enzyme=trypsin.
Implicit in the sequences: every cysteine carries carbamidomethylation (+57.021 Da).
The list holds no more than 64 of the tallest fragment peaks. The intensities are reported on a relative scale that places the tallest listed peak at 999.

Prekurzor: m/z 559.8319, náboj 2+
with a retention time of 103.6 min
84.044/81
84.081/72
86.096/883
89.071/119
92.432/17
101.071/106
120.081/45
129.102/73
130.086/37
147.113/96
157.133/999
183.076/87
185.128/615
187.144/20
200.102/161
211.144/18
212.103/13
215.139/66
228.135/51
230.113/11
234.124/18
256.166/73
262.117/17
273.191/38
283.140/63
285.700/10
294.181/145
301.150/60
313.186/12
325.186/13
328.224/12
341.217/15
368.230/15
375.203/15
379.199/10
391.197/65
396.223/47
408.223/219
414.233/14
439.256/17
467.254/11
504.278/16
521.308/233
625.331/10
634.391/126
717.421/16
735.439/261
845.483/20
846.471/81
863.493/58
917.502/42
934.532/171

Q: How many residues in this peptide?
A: Peptide length = 10 residues.

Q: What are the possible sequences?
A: ALAQTILNFK
Match probability: 99%

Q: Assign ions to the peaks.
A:
mz,ion
84.044,immonium Q-NH3
84.081,immonium K-NH3
86.096,immonium L/I
101.071,immonium Q
120.081,immonium F
129.102,y1-H2O
130.086,y1-NH3
147.113,y1
157.133,a2
185.128,b2
187.144,internal TI-CO
200.102,internal AQ
212.103,internal QT-H2O
215.139,internal TI
228.135,internal LN
230.113,internal QT
234.124,internal NF-CO
256.166,b3
262.117,internal NF
283.140,internal AQT-H2O
294.181,y2
301.150,internal AQT
313.186,internal LAQ
328.224,internal TIL
341.217,internal ILN
375.203,internal LNF
391.197,y3-NH3
408.223,y3
414.233,internal LAQT
504.278,y4-NH3
521.308,y4
634.391,y5
717.421,y6-H2O
735.439,y6
845.483,y7-H2O
846.471,y7-NH3
863.493,y7
917.502,y8-NH3
934.532,y8

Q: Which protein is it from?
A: Outer membrane protein (Omp29) (NCTC13338_01281, A0A377ITW2, Helicobacter pylori), residues 428 to 437; the same sequence is also encoded elsewhere (other genes: 26).

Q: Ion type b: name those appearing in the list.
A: b2 and b3.

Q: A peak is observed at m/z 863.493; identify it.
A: The identity of the m/z 863.493 peak is y7: the last 7 residues (QTILNFK), charge 1+.

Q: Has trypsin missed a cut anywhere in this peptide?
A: No missed sites.